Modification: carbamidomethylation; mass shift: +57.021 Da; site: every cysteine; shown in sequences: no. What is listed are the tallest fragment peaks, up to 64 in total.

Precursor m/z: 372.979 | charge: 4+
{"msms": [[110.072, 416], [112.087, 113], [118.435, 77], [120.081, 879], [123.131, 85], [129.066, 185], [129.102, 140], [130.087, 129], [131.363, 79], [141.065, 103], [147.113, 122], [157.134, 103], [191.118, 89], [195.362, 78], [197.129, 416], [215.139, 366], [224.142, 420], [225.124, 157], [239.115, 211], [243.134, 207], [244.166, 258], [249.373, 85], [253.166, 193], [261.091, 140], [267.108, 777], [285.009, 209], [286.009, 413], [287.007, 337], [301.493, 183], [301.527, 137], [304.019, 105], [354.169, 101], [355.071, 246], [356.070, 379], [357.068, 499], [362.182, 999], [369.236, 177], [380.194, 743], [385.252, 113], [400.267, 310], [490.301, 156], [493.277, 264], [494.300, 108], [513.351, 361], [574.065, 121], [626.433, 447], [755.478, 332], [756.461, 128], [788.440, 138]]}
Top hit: HEILQLELLRPK (confidence 99%)
Modifications: none; Formula: C68H117N19O18; Theoretical neutral mass: 1487.8824 Da; Share of listed intensity explained: 52%; Bonds covered: 9 of 11
Fragment assignments: 147.113 -> y1, 244.166 -> y2, 400.267 -> y3, 513.351 -> y4, 626.433 -> y5, 755.478 -> y6, 267.108 -> b2, 380.194 -> b3, 493.277 -> b4, 129.102 -> y1-18, 130.087 -> y1-17, 369.236 -> y6-18(2+), 490.301 -> y8-17(2+), 362.182 -> b3-18, 239.115 -> a2, 215.139 -> EI-28 internal, 225.124 -> EI-18 internal, 243.134 -> EI internal, 110.072 -> imm H, 112.087 -> imm R-17

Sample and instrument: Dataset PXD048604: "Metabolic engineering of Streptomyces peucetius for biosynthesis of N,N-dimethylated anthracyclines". Species of origin: Streptomyces peucetius subsp. caesius. Enzyme: trypsin. Precursors were fragmented using HCD; instrument: Q Exactive HF.